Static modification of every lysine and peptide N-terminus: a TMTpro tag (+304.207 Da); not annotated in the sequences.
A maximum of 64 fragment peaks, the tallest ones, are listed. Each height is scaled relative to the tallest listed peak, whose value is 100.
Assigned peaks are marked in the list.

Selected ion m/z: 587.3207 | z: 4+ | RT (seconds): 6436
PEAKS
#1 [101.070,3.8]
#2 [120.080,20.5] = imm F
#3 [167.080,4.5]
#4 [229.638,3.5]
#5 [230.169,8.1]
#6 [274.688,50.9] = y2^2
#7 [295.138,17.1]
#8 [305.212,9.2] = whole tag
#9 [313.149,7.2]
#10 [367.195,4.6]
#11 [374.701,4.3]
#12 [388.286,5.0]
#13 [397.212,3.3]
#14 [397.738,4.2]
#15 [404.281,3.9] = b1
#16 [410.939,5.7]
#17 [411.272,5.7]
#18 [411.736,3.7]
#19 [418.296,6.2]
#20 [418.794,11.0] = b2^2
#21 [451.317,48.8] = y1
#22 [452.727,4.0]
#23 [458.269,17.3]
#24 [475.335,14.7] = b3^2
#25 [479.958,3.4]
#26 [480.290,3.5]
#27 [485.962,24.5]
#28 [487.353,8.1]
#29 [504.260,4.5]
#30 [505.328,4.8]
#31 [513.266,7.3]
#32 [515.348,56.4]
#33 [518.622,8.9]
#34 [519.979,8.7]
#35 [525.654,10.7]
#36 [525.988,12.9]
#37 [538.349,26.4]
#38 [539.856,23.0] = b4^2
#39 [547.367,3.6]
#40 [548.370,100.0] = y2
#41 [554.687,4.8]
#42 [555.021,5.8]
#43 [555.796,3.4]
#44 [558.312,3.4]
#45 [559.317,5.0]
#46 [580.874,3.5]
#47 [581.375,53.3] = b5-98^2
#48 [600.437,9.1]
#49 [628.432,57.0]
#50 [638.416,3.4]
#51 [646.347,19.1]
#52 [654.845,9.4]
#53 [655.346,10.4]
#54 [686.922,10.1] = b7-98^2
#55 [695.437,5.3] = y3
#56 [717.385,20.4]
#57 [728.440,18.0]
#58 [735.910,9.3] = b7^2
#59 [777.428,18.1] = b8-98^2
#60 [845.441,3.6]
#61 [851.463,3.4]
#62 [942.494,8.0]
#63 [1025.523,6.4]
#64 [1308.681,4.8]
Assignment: VKLET(+79.97)PNT(+79.97)FPK
Confidence: 99%
Mods: phosphorylation on T5 and phosphorylation on T8
Molecular formula: C83[13C]21H173N17[15N]6O32P2
Calculated monoisotopic mass: 2345.2619 Da
Error: -3.5 ppm
Share of listed intensity explained: 44%
Cleavages seen: 8 of 10
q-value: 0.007
Observed mass: 2345.254 Da

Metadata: Recorded for this sample: fraction: 5. The enzyme used for digestion was trypsin. The method of fragmentation was HCD.